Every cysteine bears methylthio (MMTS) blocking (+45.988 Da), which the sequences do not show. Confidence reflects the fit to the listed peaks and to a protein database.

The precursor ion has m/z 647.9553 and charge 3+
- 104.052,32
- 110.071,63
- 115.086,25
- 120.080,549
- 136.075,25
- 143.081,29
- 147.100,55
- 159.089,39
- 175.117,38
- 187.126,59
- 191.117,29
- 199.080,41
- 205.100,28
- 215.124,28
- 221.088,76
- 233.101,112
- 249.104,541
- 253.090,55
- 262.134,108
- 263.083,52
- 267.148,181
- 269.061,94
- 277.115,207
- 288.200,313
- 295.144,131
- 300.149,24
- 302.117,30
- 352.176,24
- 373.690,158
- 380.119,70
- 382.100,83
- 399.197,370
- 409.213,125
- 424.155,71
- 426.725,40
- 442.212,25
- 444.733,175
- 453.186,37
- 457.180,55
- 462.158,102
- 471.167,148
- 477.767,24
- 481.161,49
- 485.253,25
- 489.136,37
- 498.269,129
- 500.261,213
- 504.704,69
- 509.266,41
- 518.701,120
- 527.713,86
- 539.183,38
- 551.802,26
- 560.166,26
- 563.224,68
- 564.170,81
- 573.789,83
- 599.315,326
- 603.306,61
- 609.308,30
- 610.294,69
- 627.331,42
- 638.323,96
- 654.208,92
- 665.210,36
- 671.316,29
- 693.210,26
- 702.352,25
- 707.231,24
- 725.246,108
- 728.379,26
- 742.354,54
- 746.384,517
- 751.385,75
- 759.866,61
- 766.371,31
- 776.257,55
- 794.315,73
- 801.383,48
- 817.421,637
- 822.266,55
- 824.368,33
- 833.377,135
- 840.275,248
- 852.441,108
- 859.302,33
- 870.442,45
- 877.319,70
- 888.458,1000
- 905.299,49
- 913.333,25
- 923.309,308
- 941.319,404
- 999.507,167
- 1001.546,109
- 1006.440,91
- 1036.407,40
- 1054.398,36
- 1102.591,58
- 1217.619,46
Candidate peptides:
* FEM(+15.99)DDADTIAAFTVHDK - 0.99
Modifications: oxidation on M3
Matched intensity: 58%
Backbone bonds with an ion: 13 of 16
Precursor neutral mass: 1940.844 Da
Peak assignments: 399.20 [y_3]; 498.27 [y_4]; 599.32 [y_5]; 746.38 [y_6]; 373.69 [y_6 2+]; 817.42 [y_7]; 409.21 [y_7 2+]; 888.46 [y_8]; 444.73 [y_8 2+]; 1001.55 [y_9]; 1102.59 [y_10]; 551.80 [y_10 2+]; 1217.62 [y_11]; 609.31 [y_11 2+]; 702.35 [y_13 2+]; 759.87 [y_14 2+]; 833.38 [y_15 2+]; 277.12 [b_2]; 424.16 [b_3]; 539.18 [b_4]; 654.21 [b_5]; 725.25 [b_6]; 840.28 [b_7]; 941.32 [b_8]; 1054.40 [b_9]; 728.38 [y_6-H2O]; 870.44 [y_8-H2O]; 824.37 [y_15-H2O 2+]; 707.23 [b_6-H2O]; 822.27 [b_7-H2O]; 877.32 [b_8-CH4SO]; 923.31 [b_8-H2O]; 1036.41 [b_9-H2O]; 115.09 [internal AA-CO]; 143.08 [internal AA]; 485.25 [internal FTVH]; 104.05 [immonium M]; 110.07 [immonium H]; 120.08 [immonium F]

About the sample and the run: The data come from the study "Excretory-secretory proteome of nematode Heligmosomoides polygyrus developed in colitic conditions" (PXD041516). Biological source: Heligmosomoides polygyrus bakeri. Sample details: material: excretory-secretory products; time: L4 stage (6 days post infection). The peptides come from proteins digested with trypsin. Mass spectrometer: LTQ Orbitrap Elite.